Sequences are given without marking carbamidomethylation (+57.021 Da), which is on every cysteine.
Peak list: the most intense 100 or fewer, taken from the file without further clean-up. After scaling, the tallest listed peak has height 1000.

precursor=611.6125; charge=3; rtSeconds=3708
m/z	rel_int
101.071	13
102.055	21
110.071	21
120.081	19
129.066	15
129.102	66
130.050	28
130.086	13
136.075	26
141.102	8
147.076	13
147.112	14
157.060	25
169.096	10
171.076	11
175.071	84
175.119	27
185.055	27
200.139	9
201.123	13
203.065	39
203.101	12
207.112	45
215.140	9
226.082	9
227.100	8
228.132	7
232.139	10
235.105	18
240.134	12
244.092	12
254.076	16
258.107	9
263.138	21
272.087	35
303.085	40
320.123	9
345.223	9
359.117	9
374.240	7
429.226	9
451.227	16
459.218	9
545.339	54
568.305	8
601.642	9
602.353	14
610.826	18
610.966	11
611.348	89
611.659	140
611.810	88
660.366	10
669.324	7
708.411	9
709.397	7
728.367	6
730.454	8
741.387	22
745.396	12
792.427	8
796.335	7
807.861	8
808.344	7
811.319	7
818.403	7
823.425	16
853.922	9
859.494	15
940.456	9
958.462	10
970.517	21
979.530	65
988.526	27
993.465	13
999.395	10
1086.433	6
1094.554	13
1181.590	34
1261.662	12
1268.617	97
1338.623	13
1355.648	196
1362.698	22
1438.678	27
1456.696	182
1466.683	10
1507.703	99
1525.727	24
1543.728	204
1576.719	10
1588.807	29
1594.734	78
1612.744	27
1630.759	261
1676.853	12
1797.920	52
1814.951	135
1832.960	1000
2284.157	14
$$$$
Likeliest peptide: DSSSTSSSDRYDSLLGR
Chance of being right: 99%
Calculated mass: 1831.8184 Da
Precursor error: -1.5 ppm
Intensity explained: 36%
Bonds covered: 14 of 16
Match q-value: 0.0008
Taxon: Mus musculus
Neutral mass: 1831.816 Da
Explained peaks: y15 at 1630.759; y14 at 1543.728; y12 at 1355.648; y13 at 1456.696; y11 at 1268.617; a2 at 175.071; y8 at 979.530; y5 at 545.339; b2 at 203.065; b3-18 at 272.087; y10 at 1181.590; y1 at 175.119; y15-18 at 1612.744; y13-18 at 1438.678; b2-18 at 185.055; Imm-Y at 136.075; y14-18 at 1525.727; y7 at 823.425; y12-17 at 1338.623; y9 at 1094.554; int SL at 201.123; y2 at 232.139; y6 at 660.366; y3 at 345.223; b4-18 at 359.117; y12-18^2 at 669.324

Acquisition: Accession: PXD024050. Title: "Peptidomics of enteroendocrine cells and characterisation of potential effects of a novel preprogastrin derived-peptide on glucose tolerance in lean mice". The material is from Mus musculus. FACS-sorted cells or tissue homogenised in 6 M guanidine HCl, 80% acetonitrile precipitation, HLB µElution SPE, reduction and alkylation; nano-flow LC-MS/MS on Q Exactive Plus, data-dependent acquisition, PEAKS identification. Digestion protocol: none (no protease).